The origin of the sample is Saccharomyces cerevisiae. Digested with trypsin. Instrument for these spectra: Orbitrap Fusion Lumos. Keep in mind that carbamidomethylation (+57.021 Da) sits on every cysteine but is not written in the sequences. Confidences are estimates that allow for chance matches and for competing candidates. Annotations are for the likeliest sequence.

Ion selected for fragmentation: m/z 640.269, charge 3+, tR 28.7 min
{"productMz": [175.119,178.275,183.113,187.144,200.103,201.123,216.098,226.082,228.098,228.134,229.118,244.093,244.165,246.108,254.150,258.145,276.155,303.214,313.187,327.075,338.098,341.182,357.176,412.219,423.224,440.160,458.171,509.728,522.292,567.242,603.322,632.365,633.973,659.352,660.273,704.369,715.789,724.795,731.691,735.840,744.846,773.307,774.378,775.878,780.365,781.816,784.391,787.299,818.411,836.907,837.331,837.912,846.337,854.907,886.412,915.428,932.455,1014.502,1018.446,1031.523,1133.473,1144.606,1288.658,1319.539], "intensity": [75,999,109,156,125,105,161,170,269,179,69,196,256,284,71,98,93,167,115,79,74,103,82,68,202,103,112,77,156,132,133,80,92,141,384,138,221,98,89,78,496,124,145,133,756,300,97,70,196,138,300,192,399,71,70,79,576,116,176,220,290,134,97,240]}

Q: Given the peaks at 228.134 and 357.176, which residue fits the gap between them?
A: A residue mass of 129.043, that of glutamate (E), matches the observed gap of 129.042.

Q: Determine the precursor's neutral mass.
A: Multiplying (m/z − 1.00728) by 3 gives a neutral mass of 1917.785 Da.

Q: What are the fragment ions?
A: 276.155 y2 | 423.224 y3 | 522.292 y4 | 659.352 y5 | 774.378 y6 | 1018.446 y8 | 509.728 y8^2 | 1133.473 y9 | 567.242 y9^2 | 1319.539 y11 | 660.273 y11^2 | 724.795 y12^2 | 781.816 y13^2 | 846.337 y14^2 | 228.134 b3 | 357.176 b4 | 258.145 y2-H2O | 715.789 y12-H2O^2 | 773.307 y13-NH3^2 | 837.331 y14-H2O^2

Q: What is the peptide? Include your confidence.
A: AGVENEGEDDEDHVFEK [very strong]

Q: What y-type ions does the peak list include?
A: y2, y3, y4, y5, y6, y8, y9, y11, y12, y13 and y14.

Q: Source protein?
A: DNA replication licensing factor MCM3 (MCM3, P24279), residues 608 to 624.